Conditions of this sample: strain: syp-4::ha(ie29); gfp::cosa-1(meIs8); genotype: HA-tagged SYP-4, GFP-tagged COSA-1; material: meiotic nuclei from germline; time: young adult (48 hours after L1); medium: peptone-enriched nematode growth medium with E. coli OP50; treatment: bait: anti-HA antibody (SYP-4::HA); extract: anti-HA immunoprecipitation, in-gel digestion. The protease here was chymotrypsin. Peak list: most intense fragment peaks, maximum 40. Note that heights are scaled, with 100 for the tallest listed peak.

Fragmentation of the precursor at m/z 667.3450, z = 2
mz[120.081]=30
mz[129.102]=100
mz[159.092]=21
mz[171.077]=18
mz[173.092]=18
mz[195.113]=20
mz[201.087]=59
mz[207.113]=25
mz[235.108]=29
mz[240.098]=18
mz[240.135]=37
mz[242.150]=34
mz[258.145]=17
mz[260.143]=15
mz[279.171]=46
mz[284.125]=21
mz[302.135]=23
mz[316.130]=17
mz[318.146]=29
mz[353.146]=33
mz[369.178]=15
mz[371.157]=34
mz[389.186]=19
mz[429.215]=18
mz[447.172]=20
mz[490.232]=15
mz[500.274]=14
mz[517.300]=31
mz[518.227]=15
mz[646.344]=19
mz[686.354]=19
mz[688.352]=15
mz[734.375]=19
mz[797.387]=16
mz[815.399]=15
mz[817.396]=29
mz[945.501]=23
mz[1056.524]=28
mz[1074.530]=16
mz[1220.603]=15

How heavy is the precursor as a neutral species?
1332.675 Da, which is the difference m/z − 1.00728 multiplied by 2.

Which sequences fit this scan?
KMEWLEKEQL - confident, 99%

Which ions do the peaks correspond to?
159.092 imm. W | 242.150 y2-H2O+ | 260.143 b2+ | 389.186 b3+ | 429.215 int(EWL) | 447.172 int(MEW) | 500.274 y4-NH3+ | 517.300 y4+ | 646.344 y5+ | 688.352 b5+ | 817.396 b6+ | 1056.524 b8-H2O+ | 1074.530 b8+